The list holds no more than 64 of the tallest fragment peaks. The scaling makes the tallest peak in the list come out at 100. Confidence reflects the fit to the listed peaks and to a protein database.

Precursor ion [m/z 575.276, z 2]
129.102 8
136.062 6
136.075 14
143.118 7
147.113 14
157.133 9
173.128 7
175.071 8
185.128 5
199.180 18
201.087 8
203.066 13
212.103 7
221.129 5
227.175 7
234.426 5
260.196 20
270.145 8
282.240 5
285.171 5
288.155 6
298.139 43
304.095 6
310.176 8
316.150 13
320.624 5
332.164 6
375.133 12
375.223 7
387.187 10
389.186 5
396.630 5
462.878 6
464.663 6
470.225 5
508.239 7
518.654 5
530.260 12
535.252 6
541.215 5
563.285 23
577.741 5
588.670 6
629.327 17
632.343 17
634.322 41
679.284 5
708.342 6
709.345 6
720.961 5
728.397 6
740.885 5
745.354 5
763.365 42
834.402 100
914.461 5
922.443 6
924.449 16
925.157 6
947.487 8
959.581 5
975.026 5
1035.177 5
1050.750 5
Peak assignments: 129.102 = y1-H2O, 147.113 = y1, 157.133 = int IA-CO, 175.071 = a2, 185.128 = int IA, 201.087 = int AE, 203.066 = b2, 260.196 = y2, 288.155 = a3, 298.139 = b3-H2O, 304.095 = int GMD, 316.150 = b3, 375.133 = int AGMD, 375.223 = y3, 387.187 = b4, 563.285 = y5, 634.322 = y6, 745.354 = y7-H2O, 763.365 = y7, 834.402 = y8, 947.487 = y9
Candidate: DSIAEAGMDIK (99%)
Modifications: none; Chemical formula: C47H80N12O19S; Theoretical neutral mass: 1148.5383 Da; Backbone bonds with an ion: 8 of 10; Protein's organism: Chlamydomonas reinhardtii; Measured neutral mass: 1148.537 Da; Residues the ladder does not order: D1-S2, G7-M8

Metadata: The biological material was derived from Chlamydomonas reinhardtii. Digestion of the proteins employed trypsin. Instrument used: Orbitrap Fusion.